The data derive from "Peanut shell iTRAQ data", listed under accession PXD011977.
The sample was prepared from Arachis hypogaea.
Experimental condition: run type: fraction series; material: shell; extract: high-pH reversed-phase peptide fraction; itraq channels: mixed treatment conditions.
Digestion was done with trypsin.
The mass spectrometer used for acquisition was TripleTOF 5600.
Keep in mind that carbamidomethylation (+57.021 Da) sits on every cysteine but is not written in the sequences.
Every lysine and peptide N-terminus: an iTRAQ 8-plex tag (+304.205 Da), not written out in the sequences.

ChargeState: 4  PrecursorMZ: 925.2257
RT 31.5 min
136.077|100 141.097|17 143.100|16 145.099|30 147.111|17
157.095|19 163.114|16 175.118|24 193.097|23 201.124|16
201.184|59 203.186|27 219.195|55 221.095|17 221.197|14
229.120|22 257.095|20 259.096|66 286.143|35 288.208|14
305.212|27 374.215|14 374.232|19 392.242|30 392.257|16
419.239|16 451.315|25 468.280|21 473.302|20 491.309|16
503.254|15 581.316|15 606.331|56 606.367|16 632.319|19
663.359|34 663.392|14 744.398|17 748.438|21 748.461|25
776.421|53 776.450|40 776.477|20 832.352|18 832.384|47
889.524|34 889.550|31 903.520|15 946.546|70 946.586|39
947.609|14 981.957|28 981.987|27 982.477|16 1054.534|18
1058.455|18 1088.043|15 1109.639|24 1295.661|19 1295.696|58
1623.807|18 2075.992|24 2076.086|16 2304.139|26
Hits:
* SVN[Deamidated]GLLGYEGVEVINPEGGKEDAEEEAQR (confident, 99%)
Molecular formula: C144[13C]14H253N41[15N]2O58
Calculated mass: 3696.8580 Da
Precursor mass error: +4.2 ppm
Explained intensity: 39%
Cleavages seen: 17 of 28
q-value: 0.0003
Identified fragments: y1 at 175.118, y3 at 374.215, y4 at 503.254, y7 at 832.384, y15++ at 981.957, y16 at 2075.992, y17++ at 1088.043, y18 at 2304.139, b1 at 392.242, b2 at 491.309, b3 at 606.331, b4 at 663.359, b5 at 776.450, b6 at 889.524, b7 at 946.546, b10 at 1295.661, b17 at 2076.086, y9-H2O at 1058.455, b2-H2O at 473.302, immonium Y at 136.077, intact tag at 305.212